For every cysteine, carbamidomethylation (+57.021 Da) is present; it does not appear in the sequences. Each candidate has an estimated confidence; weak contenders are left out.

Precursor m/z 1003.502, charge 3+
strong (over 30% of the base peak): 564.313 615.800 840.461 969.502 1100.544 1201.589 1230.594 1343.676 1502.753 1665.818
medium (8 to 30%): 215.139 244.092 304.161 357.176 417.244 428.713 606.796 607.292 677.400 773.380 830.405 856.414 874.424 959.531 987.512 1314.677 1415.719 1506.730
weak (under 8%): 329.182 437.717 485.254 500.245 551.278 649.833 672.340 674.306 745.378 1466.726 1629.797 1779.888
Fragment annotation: internal-TL 215.139 | internal-NE 244.092 | y2 304.161 | internal-TLN 329.182 | internal-LNE 357.176 | y3 417.244 | b8-18^2 428.713 | b8^2 437.717 | y7^2 485.254 | b4 500.245 | b10^2 551.278 | y4 564.313 | b11-18^2 606.796 | b11-17^2 607.292 | b11^2 615.800 | b12^2 672.340 | b6 674.306 | y5 677.400 | a7 745.378 | b7 773.380 | y6 840.461 | b8-18 856.414 | b8 874.424 | y7 969.502 | b9 987.512 | y8 1100.544 | y9 1201.589 | b11 1230.594 | y10 1314.677 | b12 1343.676 | y11 1415.719 | y12 1502.753 | b13 1506.730 | y13 1665.818
Candidate: VREDSSVTLNEIYSTLTMEYLFLER [0.99]
Modifications: none
Molecular formula: C133H210N32O45S
Intensity explained: 95%
Backbone bonds with an ion: 19 of 24
Source protein: Nephrocystin 3-like N-terminal domain-containing protein (ASPBRDRAFT_211648, A0A1L9U3L0)
Protein positions: 1593-1617
Residues the ladder does not order: V1-D4, E24-R25

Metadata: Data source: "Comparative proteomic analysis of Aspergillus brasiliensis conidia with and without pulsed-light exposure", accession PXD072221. The specimen is from Aspergillus brasiliensis CBS 101740. The sample: strain: CBS 101740; material: conidia; treatment: untreated control; dose: 0 J/cm2. Digestion enzyme: trypsin. MS used: Q Exactive HF.